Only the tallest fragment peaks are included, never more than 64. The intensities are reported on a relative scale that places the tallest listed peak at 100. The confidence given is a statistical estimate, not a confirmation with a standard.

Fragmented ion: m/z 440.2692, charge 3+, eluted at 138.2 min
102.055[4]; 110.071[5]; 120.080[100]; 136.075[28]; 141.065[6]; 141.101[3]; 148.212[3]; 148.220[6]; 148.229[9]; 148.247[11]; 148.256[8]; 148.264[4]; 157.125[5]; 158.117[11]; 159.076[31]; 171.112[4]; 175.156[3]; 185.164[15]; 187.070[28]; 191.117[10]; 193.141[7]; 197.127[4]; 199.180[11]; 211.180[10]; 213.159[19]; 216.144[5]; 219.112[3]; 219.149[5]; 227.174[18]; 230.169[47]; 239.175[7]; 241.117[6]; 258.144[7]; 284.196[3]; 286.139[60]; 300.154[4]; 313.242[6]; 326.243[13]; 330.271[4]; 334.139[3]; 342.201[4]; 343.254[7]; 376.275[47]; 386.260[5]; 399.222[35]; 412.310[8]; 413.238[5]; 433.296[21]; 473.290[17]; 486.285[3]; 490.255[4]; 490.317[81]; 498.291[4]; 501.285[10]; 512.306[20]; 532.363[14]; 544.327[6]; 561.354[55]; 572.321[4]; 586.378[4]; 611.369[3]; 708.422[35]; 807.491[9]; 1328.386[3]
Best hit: DAVLLVFANK(tmt)
Confidence: firm, 99%
Formula: C59[13C]4H104N13[15N]O16; Precursor mass error: -0.1 ppm; Explained intensity: 72%; Backbone bonds with an ion: 8 of 9; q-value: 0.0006; Order not shown by the fragments: D1-A2
Labelled peaks: 376.28 -> y1, 490.32 -> y2, 561.35 -> y3, 708.42 -> y4, 807.49 -> y5, 187.07 -> b2, 286.14 -> b3, 399.22 -> b4, 512.31 -> b5, 611.37 -> b6, 473.29 -> y2-NH3, 544.33 -> y3-NH3, 159.08 -> a2, 258.14 -> a3, 171.11 -> int(AV), 185.16 -> int(VL-CO), 191.12 -> int(FA-CO), 199.18 -> int(LL-CO), 213.16 -> int(VL), 219.11 -> int(FA), 227.17 -> int(LL), 284.20 -> int(AVL), 326.24 -> int(VLL), 120.08 -> imm F, 230.17 -> intact tag

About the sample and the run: Taxonomy: Felis catus. Recorded for this sample: material: kidney cortex. Digestion enzyme: trypsin. Spectra from Orbitrap Fusion Lumos.